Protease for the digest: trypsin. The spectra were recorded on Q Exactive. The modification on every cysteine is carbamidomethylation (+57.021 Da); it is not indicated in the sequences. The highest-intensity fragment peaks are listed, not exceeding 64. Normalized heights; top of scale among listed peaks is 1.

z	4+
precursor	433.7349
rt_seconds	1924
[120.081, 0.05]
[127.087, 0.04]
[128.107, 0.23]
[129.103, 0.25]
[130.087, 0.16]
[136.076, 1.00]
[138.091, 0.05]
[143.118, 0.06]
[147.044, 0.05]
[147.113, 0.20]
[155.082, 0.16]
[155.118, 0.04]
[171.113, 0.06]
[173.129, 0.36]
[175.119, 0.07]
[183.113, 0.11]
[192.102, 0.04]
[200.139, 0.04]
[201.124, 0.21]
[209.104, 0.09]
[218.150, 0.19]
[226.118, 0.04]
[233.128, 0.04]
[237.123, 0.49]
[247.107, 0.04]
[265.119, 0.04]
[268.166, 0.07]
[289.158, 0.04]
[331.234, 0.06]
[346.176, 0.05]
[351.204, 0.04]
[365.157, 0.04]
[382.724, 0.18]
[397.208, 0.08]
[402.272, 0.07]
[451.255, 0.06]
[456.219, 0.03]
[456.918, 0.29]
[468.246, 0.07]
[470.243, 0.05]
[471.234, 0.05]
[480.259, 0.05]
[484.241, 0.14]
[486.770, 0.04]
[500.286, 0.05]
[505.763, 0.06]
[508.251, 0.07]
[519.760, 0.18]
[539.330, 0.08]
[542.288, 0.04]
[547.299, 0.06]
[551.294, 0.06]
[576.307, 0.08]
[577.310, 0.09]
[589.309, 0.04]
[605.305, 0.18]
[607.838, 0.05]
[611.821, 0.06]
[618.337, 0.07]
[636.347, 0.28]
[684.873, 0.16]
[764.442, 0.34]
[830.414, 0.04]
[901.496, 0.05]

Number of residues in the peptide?
Length: 16 residues.

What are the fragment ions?
* 127.087 = int. PG-CO
* 129.103 = y(1)-H2O+
* 130.087 = y(1)-NH3+
* 136.076 = imm. Y
* 143.118 = int. GL-CO
* 147.113 = y(1)+
* 155.082 = int. PG
* 171.113 = int. GL
* 173.129 = a(2)+
* 183.113 = b(2)-H2O+
* 200.139 = y(2)-H2O+
* 201.124 = b(2)+
* 209.104 = int. AH
* 218.150 = y(2)+
* 226.118 = int. PQ
* 237.123 = int. TY-CO
* 247.107 = int. TY-H2O
* 265.119 = int. TY
* 268.166 = int. PGL
* 331.234 = y(3)+
* 346.176 = b(3)-H2O+
* 382.724 = y(7)++
* 397.208 = int. PGLE
* 402.272 = y(4)+
* 451.255 = y(8)++
* 456.918 = y(13)+++
* 468.246 = int. PGLEA
* 486.770 = y(9)++
* 539.330 = y(5)+
* 542.288 = y(10)-H2O++
* 547.299 = int. PQHAL
* 551.294 = y(10)++
* 605.305 = int. PGLEAH
* 607.838 = y(11)++
* 618.337 = int. PQHALA
* 636.347 = y(12)++
* 684.873 = y(13)++
* 764.442 = y(7)+
* 901.496 = y(8)+

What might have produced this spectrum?
* VTYPGLEAHPQHALAK | firm, 99%

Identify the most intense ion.
m/z 136.076 corresponds to imm. Y, i.e. the immonium ion of tyrosine.